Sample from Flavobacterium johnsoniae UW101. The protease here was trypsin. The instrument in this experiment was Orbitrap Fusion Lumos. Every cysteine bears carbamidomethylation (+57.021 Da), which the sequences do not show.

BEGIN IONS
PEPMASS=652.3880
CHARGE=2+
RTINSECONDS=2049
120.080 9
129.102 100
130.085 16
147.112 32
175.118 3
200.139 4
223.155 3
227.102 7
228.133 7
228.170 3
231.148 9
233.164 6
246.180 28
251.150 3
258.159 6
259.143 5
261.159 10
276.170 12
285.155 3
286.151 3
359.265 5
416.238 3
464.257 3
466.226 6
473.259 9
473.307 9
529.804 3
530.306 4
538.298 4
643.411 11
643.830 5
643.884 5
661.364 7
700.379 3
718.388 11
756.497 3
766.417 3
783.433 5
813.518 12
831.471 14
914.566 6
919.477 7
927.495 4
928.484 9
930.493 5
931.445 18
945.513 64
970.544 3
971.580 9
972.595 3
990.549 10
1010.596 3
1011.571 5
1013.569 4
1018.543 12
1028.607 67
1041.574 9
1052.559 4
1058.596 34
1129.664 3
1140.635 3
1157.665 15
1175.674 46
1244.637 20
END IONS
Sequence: KFGGTGLGLNIVK 99%
Formula: C60H102N16O16; Monoisotopic mass: 1302.7660 Da; Matched intensity: 79%; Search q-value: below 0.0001; Protein: Sensory/regulatory protein RpfC (Fjoh_3925, A5FCZ0); Residues: 367-379; Residues whose order the peaks leave open: none
Peaks accounted for: 147.112 -> y1+; 246.180 -> y2+; 359.265 -> y3+; 473.307 -> y4+; 643.411 -> y6+; 756.497 -> y7+; 813.518 -> y8+; 914.566 -> y9+; 971.580 -> y10+; 1028.607 -> y11+; 1175.674 -> y12+; 276.170 -> b2+; 661.364 -> b7+; 718.388 -> b8+; 831.471 -> b9+; 416.238 -> b9++; 945.513 -> b10+; 473.259 -> b10++; 1058.596 -> b11+; 529.804 -> b11++; 1157.665 -> b12+; 129.102 -> y1-H2O+; 130.085 -> y1-NH3+; 228.170 -> y2-H2O+; 1010.596 -> y11-H2O+; 1011.571 -> y11-NH3+; 258.159 -> b2-H2O+; 259.143 -> b2-NH3+; 700.379 -> b8-H2O+; 927.495 -> b10-H2O+; 928.484 -> b10-NH3+; 464.257 -> b10-H2O++; 1041.574 -> b11-NH3+; 1140.635 -> b12-NH3+; 1129.664 -> a12+; 200.139 -> int(LN-CO); 228.133 -> int(LN); 285.155 -> int(GLN); 120.080 -> Imm-F; 530.306 -> b11++ 13C